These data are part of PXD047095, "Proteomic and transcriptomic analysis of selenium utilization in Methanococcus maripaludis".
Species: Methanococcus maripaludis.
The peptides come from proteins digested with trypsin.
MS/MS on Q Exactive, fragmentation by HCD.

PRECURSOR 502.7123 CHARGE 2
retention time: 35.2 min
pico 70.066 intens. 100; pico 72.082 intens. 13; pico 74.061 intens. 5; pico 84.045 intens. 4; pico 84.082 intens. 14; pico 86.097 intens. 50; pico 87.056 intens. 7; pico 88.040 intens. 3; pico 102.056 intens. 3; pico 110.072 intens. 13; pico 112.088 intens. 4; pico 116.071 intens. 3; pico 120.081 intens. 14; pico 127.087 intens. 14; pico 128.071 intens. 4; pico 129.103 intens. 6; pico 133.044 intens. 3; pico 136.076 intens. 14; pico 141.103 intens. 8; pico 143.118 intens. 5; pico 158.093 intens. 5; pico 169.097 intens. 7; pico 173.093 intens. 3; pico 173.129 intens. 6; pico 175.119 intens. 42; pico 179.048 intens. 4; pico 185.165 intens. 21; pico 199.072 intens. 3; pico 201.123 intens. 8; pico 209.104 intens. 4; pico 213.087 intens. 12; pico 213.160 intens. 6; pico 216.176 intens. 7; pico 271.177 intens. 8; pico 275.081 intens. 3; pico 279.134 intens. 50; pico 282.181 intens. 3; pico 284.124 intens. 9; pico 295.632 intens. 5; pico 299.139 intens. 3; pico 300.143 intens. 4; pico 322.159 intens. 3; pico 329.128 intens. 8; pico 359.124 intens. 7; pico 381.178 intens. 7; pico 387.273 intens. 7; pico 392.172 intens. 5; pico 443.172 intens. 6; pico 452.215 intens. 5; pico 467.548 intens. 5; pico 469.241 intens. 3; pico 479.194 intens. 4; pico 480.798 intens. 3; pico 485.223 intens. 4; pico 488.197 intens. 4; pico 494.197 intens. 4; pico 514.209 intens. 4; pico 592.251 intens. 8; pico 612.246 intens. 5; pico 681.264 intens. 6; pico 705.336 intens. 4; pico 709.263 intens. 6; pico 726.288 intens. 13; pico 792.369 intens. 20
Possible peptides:
#1 APDPAC(cam)NPY [98%]
Modified residues: carbamidomethylation on C6 | Molecular formula: C43H61N11O15S | Mass error: +3.1 ppm | Protein: Glutamine synthetase (glnA, O59648) | Protein positions: 339-347 | Measured neutral mass: 1003.410 Da | Residues whose order the peaks leave open: A1-P2, P8-Y9
Peaks accounted for: imm. P 70.066, imm. N 87.056, imm. D 88.040, imm. C(cam) 133.044, imm. Y 136.076, a2 141.103, b2 169.097, y2 279.134, b3 284.124, int. PAC(cam) 329.128, b4 381.178, int. PAC(cam)N 443.172, b5 452.215, prec-NH3(2+) 494.197, b6 612.246, b7-NH3 709.263, b7 726.288